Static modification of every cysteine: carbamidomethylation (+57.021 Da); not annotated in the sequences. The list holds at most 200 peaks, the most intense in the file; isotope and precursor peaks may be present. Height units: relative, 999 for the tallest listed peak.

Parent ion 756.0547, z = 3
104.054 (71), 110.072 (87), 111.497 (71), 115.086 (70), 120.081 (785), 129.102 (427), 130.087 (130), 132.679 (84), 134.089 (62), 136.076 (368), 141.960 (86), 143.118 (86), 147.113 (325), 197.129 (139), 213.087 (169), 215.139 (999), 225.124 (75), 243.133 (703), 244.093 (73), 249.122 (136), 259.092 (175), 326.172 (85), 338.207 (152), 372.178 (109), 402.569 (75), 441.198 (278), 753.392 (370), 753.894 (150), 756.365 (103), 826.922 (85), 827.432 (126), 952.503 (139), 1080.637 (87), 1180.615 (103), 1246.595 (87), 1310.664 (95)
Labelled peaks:
- 147.113: y1 +K
- 952.503: y8
- 1180.615: y10 +DI
- 753.392: y13 2+ +PDI
- 826.922: y14 2+ +F
- 243.133: b2 +EL
- 129.102: y1-H2O
- 130.087: y1-NH3
- 225.124: b2-H2O
- 338.207: b3-H2O
- 215.139: a2
- 213.087: internal PD
- 259.092: internal EE
- 326.172: internal PDI
- 441.198: internal PDID
- 120.081: imm F
- 753.894: y13 2+ isotope
Top hit: ELLEEFPDIDISSQKDFIK
Match probability: 90%
Modified residues: none | Formula: C103H160N22O35 | Calculated mass: 2265.1416 Da | Mass error: +0.3 ppm | Explained intensity: 72% | Bonds covered: 6 of 18 | Source protein: DEK-C domain-containing protein (TRIADDRAFT_57904, B3S228) | Neutral mass: 2265.142 Da | Residues whose order the peaks leave open: E1-L2, L3-E5, P7-I9, D10-I11, S12-I18

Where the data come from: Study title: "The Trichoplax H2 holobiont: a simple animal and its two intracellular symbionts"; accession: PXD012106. Sample organism: Trichoplax sp. H2. Recorded for this sample: material: whole animals. For digestion, trypsin was used. Data were collected with HCD fragmentation on Q Exactive.